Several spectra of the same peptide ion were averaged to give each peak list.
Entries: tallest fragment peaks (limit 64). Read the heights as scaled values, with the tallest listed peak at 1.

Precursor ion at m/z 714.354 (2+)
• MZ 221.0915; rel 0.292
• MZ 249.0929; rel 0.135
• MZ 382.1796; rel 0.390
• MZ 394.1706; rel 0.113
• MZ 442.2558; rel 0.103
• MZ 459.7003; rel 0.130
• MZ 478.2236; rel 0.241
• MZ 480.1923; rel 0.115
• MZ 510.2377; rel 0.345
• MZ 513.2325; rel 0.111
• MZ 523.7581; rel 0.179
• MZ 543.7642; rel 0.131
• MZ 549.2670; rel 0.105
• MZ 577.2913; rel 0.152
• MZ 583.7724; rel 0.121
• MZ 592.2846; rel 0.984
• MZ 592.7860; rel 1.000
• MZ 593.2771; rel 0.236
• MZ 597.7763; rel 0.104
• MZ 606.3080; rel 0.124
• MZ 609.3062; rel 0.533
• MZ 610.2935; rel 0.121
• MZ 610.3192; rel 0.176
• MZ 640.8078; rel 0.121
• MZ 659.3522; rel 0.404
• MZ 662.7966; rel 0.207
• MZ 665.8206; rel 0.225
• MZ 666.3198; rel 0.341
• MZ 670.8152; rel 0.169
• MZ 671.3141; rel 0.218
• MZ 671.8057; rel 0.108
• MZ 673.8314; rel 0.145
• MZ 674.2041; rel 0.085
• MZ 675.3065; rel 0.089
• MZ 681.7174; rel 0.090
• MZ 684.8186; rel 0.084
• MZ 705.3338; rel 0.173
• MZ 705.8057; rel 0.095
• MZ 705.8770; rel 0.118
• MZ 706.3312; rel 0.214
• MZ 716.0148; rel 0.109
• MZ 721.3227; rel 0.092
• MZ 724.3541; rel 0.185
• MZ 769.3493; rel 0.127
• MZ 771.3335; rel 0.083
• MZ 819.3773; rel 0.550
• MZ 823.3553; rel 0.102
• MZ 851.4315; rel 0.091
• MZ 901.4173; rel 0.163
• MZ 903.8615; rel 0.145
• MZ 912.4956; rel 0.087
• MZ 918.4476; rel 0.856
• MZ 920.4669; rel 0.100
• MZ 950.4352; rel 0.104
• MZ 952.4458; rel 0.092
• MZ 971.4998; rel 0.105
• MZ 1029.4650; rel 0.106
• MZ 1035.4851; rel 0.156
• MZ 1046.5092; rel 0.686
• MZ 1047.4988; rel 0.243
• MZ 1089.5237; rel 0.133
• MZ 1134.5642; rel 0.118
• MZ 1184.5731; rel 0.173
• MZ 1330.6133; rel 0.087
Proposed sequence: PFHQVC[Carbamidomethyl]SHFIR
Match confidence: firm, 99%
Modified residues: carbamidomethylation on C6; Chemical formula: C65H94N20O15S; Calculated mass: 1426.6928 Da; Share of listed intensity explained: 57%; Residues whose order the peaks leave open: S7-R11
Assignments: 382.1796 is b3; 510.2377 is b4; 523.7581 is y8^2; 583.7724 is y9-NH3^2; 592.2846 is y9^2; 592.7860 is y9^2 iso1; 609.3062 is b5; 610.3192 is b5 iso1; 659.3522 is y5; 665.8206 is y10^2; 666.3198 is y10^2 iso1; 705.3338 is precursor-H2O^2; 769.3493 is b6; 819.3773 is y6; 901.4173 is y7-NH3; 918.4476 is y7; 1029.4650 is y8-NH3; 1046.5092 is y8; 1047.4988 is y8 iso1; 1330.6133 is y10

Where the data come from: Organism of origin: Zea mays. Fragmentation was carried out by CID.